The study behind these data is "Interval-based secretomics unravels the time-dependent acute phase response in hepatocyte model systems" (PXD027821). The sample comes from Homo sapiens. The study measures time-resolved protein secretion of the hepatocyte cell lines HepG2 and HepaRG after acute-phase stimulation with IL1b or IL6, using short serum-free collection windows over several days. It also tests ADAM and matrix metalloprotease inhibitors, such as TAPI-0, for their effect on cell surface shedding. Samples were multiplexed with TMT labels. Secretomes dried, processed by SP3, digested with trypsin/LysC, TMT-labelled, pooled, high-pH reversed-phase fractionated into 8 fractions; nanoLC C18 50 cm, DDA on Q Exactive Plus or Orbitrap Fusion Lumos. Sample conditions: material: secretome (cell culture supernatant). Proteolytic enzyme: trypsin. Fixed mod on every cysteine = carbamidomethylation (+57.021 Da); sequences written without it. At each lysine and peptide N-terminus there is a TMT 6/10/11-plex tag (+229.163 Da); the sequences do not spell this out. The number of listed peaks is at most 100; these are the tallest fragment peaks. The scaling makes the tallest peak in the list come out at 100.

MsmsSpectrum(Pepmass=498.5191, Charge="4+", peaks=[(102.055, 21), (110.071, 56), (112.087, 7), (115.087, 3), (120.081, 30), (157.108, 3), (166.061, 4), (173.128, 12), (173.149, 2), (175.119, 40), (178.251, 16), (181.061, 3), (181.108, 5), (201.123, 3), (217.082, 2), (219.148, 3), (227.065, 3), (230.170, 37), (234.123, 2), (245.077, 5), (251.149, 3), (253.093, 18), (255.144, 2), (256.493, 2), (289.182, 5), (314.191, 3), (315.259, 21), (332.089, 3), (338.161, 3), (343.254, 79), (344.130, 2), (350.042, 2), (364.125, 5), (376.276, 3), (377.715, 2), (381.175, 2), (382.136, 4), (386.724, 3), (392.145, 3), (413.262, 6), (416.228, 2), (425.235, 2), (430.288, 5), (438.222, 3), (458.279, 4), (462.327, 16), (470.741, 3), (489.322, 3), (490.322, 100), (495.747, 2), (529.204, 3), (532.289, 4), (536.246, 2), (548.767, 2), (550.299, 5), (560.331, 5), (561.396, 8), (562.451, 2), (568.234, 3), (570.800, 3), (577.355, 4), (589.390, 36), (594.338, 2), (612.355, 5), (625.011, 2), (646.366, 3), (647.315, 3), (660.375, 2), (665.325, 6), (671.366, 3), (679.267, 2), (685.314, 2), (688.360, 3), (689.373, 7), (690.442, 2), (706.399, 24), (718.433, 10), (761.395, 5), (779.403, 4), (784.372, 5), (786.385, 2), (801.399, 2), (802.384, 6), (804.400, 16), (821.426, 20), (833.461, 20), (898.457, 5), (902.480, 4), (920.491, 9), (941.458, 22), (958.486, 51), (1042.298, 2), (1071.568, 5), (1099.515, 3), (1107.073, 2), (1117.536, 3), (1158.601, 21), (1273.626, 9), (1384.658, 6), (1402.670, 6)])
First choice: LFVEDSIHDEFVRR
Match probability: 99%
PTMs: only the fixed ones
Elemental formula: C87[13C]4H140N23[15N]O26
Calculated monoisotopic mass: 1990.0475 Da
Precursor error: -0.1 ppm
Share of listed intensity explained: 83%
Protein's organism: Homo sapiens
Observed mass: 1990.047 Da
Order not shown by the fragments: V12-R13
Annotated peaks: 175.119 (y1); 430.288 (y3); 577.355 (y4); 289.182 (y4++); 706.399 (y5); 821.426 (y6); 958.486 (y7); 1071.568 (y8); 1158.601 (y9); 1273.626 (y10); 1402.670 (y11); 343.254 (b1); 490.322 (b2); 589.390 (b3); 718.433 (b4); 833.461 (b5); 920.491 (b6); 157.108 (y1-H2O); 314.191 (y2-NH3); 413.262 (y3-NH3); 560.331 (y4-NH3); 689.373 (y5-NH3); 804.400 (y6-NH3); 941.458 (y7-NH3); 470.741 (y7-H2O++); 570.800 (y9-H2O++); 1384.658 (y11-H2O); 902.480 (b6-H2O); 315.259 (a1); 462.327 (a2); 561.396 (a3); 690.442 (a4); 173.128 (internal SI-CO); 201.123 (internal SI); 217.082 (internal ED-CO); 227.065 (internal ED-H2O); 245.077 (internal ED); 251.149 (internal IH); 253.093 (internal HD); 364.125 (internal HDE-H2O); 382.136 (internal HDE); 392.145 (internal DEF); 529.204 (internal HDEF); 532.289 (internal EFVR); 102.055 (immonium E); 110.071 (immonium H); 112.087 (immonium R-NH3); 120.081 (immonium F); 230.170 (cleaved tag)